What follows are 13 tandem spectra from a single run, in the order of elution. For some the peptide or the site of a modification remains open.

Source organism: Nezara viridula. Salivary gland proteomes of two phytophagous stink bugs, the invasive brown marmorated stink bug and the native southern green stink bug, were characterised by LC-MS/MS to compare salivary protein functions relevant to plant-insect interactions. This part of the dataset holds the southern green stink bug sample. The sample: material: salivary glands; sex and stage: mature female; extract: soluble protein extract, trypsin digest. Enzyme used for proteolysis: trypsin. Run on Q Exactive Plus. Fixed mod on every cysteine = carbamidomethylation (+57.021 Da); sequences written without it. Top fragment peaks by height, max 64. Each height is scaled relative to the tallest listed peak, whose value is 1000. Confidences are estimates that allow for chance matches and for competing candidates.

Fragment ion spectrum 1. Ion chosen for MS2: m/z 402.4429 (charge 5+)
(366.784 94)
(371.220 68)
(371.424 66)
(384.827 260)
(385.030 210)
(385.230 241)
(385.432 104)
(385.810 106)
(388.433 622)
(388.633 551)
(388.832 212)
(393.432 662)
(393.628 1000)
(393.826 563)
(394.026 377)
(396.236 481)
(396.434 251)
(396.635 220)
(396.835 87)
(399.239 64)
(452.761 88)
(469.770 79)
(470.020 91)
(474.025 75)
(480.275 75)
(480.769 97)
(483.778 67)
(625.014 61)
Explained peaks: -
Candidate: no reliable match
Measured neutral mass: 2007.178 Da

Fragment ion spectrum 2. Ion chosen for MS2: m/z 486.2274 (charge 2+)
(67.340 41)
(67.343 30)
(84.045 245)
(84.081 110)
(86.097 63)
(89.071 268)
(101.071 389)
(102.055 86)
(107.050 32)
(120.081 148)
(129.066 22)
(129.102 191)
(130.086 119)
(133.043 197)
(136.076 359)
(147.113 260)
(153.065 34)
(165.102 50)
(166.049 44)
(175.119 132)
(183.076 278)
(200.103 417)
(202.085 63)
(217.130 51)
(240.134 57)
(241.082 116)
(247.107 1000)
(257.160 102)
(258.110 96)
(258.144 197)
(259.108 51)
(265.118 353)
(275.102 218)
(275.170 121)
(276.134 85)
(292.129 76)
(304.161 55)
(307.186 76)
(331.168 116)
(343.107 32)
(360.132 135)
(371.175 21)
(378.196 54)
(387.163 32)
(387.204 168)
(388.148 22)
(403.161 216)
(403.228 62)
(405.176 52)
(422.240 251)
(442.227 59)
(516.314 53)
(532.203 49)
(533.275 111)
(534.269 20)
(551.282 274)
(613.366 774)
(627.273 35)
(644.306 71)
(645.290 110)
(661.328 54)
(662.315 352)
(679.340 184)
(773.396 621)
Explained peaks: 147.113 = y1 +K, 275.170 = y2 +Q, 422.240 = y3 +F, 551.282 = y4 +E, 679.340 = y5 +Q, 129.102 = y1-18, 130.086 = y1-17, 257.160 = y2-18, 258.144 = y2-17, 533.275 = y4-18, 661.328 = y5-18, 662.315 = y5-17, 331.168 = y5-18^2, 275.102 = b2-18, 403.161 = b3-18, 532.203 = b4-18, 102.055 = a1, 265.118 = a2, 387.163 = int. QEF-18, 405.176 = int. QEF, 84.045 = E-18 immonium, 84.081 = K-17 immonium, 101.071 = Q immonium, 120.081 = F immonium, 136.076 = Y immonium
Candidate: EYQEFQK (98%)
Precursor mass error: +0.7 ppm; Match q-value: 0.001; Organism: Nezara viridula; Measured neutral mass: 970.440 Da
Further peaks fit a co-eluting peptide: AQCPIVER/2 at m/z 486.75, with 175.119 = y1, 200.103 = b2, 304.161 = y2, 360.132 = b3, 403.228 = y3, 516.314 = y4, 613.366 = y5, 773.396 = y6

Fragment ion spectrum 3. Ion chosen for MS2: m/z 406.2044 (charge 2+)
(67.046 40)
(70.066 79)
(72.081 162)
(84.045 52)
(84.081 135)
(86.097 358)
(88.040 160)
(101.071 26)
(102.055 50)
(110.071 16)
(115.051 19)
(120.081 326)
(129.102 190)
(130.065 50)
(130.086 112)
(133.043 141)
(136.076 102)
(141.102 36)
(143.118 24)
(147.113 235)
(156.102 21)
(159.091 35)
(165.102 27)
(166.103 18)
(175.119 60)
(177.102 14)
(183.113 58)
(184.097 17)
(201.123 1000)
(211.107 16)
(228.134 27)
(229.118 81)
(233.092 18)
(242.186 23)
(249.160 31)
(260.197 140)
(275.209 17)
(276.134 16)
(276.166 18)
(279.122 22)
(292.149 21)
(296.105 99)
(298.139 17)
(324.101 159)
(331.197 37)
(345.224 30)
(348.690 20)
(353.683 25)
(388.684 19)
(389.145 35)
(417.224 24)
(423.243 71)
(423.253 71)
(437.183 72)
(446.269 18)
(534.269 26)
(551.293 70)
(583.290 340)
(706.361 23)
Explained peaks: -
Candidate: unknown
Measured neutral mass: 810.394 Da

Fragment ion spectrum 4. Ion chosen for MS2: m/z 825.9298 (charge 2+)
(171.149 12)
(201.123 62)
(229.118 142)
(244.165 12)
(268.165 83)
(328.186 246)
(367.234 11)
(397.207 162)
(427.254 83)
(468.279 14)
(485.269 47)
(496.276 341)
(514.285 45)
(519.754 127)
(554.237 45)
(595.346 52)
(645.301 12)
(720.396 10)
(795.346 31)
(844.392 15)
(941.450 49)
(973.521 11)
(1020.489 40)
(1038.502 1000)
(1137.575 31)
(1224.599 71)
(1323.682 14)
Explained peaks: -
Candidate: unidentified
Measured neutral mass: 1649.845 Da

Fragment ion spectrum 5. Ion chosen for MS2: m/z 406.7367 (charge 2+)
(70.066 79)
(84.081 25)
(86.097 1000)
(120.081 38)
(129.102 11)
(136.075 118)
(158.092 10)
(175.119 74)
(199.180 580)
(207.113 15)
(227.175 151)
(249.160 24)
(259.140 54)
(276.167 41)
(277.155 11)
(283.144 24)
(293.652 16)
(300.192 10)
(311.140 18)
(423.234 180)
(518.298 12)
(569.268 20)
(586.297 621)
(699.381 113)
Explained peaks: 175.119 = y1 +R, 586.297 = y5, 293.652 = y5^2, 699.381 = y6 +L, 227.175 = b2 +IL, 158.092 = y1-17, 569.268 = y5-17, 199.180 = a2, 70.066 = P immonium, 86.097 = L/I immonium
Candidate: ILNEPAR (25%)
Measured neutral mass: 811.459 Da

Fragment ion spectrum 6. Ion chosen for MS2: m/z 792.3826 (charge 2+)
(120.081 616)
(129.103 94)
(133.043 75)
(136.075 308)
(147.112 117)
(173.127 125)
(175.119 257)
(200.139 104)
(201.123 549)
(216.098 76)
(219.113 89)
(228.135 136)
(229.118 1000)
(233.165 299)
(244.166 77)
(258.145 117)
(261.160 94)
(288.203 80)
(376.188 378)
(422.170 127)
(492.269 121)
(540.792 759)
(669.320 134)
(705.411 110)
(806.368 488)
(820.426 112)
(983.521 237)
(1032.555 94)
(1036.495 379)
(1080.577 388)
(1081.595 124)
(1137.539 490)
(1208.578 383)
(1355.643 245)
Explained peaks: 147.112 = y1 +K, 820.426 = y7, 1036.495 = y9 +SE, 1137.539 = y10 +T, 1208.578 = y11 +A, 1355.643 = y12 +F, 229.118 = b2 +VE, 376.188 = b3 +F, 129.103 = y1-18, 258.145 = y2-17, 669.320 = y12-18^2, 201.123 = a2, 200.139 = int. VQ-28, 219.113 = int. FA, 228.135 = int. VQ, 120.081 = F immonium
Candidate: VEFATSEDMSLVQK (90%)
Precursor mass error: -2.7 ppm; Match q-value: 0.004; Organism: Nezara viridula; Measured neutral mass: 1582.751 Da

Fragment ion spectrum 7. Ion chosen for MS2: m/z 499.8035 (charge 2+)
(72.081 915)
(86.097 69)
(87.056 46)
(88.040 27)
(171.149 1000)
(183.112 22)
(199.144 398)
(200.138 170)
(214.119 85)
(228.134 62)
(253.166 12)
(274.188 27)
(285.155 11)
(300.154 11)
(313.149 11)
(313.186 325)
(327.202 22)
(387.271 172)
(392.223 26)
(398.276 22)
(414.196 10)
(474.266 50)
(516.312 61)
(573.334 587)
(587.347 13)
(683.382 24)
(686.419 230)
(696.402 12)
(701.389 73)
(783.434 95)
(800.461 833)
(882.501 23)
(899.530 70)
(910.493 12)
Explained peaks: -
Candidate: unknown
Measured neutral mass: 997.592 Da

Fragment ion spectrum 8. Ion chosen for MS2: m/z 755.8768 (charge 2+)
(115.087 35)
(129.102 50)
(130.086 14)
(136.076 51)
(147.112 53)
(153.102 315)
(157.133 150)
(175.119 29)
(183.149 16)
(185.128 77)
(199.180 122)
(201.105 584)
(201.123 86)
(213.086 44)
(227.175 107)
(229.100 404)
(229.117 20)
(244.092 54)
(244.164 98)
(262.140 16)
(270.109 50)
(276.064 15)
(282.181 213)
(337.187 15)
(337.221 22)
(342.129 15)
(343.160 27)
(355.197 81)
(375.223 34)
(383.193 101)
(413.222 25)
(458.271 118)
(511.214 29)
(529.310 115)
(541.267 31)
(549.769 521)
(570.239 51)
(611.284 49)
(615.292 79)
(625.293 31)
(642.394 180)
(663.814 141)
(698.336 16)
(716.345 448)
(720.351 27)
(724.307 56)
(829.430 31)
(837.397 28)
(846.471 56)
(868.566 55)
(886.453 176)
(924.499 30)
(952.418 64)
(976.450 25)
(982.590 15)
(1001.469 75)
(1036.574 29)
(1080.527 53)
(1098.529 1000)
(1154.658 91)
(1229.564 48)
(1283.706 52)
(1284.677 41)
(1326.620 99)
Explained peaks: -
Candidate: not identified
Measured neutral mass: 1509.739 Da

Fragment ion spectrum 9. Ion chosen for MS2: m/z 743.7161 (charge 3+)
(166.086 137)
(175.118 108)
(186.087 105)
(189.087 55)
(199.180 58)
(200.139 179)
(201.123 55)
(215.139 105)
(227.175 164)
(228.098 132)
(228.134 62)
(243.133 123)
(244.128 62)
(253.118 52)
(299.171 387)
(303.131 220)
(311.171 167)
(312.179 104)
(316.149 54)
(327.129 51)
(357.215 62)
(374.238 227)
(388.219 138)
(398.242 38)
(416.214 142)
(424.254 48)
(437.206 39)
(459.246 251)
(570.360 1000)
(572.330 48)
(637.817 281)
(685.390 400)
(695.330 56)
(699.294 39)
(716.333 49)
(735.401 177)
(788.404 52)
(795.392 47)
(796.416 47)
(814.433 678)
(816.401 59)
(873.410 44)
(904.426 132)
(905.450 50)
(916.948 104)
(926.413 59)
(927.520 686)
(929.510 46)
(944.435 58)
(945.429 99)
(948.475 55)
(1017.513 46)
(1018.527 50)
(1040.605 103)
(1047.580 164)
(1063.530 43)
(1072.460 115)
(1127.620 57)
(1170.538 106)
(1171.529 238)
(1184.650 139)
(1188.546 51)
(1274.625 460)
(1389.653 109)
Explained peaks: -
Candidate: none found
Measured neutral mass: 2228.126 Da

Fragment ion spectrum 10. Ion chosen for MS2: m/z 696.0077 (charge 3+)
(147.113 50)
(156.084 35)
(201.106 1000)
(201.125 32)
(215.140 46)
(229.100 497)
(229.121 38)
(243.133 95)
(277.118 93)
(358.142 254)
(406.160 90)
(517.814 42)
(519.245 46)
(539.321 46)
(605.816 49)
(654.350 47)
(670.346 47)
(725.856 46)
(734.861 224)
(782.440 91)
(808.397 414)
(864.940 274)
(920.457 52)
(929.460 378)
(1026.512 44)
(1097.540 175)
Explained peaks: -
Candidate: none found
Measured neutral mass: 2085.001 Da

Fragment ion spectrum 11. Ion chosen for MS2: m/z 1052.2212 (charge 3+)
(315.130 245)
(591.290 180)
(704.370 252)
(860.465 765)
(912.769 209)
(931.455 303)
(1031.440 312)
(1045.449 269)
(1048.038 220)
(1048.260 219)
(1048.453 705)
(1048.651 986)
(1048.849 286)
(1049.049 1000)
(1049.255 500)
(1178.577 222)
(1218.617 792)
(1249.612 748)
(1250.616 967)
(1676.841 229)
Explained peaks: -
Candidate: unknown
Measured neutral mass: 3153.642 Da

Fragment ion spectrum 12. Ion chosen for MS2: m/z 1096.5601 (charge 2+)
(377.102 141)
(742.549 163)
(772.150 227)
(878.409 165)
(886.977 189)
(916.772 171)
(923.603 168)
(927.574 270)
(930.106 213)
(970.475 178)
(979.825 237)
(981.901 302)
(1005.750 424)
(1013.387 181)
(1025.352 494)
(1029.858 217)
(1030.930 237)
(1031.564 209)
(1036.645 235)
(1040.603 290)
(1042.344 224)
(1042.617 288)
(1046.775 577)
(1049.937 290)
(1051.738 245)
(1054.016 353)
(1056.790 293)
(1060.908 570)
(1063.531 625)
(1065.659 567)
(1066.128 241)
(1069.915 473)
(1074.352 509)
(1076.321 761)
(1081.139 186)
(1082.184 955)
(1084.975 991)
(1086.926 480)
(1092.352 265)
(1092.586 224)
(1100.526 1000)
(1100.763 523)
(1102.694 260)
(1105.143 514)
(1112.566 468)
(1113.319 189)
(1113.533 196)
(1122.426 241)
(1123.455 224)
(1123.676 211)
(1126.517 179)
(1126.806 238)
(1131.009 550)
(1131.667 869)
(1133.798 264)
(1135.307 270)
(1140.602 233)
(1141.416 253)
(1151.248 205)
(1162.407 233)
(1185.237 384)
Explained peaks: -
Candidate: no reliable match
Measured neutral mass: 2191.106 Da

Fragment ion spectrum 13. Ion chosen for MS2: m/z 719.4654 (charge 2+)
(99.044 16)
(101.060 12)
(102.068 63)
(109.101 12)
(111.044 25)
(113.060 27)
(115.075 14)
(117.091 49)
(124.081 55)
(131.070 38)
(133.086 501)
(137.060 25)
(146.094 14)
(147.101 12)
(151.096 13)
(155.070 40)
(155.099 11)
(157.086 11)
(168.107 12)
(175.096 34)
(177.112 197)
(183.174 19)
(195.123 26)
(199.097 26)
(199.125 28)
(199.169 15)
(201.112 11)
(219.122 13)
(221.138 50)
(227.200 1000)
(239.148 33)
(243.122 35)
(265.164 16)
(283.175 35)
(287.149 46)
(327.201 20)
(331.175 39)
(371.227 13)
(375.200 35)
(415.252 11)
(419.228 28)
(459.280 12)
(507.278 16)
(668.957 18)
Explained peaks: -
Candidate: not identified
Measured neutral mass: 1436.916 Da